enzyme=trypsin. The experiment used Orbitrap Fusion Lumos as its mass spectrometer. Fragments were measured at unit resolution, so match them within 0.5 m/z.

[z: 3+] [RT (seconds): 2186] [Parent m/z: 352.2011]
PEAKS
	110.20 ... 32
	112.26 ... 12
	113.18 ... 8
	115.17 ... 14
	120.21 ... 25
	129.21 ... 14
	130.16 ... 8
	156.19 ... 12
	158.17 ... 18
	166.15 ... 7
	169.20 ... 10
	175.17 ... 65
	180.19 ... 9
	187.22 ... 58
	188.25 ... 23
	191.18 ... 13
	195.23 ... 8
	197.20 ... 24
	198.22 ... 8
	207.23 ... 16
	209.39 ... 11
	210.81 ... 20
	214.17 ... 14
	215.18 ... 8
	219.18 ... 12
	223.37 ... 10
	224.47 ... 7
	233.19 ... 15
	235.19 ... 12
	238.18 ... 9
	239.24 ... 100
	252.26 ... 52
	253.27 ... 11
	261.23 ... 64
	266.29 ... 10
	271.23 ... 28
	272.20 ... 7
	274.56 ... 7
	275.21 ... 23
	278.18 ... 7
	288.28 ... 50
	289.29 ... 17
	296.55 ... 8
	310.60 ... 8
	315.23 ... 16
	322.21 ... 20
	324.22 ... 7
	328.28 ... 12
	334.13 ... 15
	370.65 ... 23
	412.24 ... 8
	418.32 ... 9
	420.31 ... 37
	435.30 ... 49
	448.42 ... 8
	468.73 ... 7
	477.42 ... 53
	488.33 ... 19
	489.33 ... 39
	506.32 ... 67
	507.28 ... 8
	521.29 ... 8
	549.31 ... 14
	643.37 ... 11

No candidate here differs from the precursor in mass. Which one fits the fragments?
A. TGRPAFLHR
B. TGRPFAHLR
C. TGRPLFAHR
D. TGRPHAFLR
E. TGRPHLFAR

Candidate D.

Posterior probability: 0.99
Peaks accounted for:
  506.32 y4
  175.17 y1
  477.42 y8(2+)
  288.28 y2
  435.30 y3
  110.20 H immonium
  271.23 y2-NH3
  120.21 F immonium
  275.21 b5(2+)
  322.21 y5(2+)
  158.17 y1-NH3 or b3(2+)
  315.23 b3
  549.31 b5
  643.37 y5
  418.32 y3-NH3
  507.28 y4+i
  412.24 b4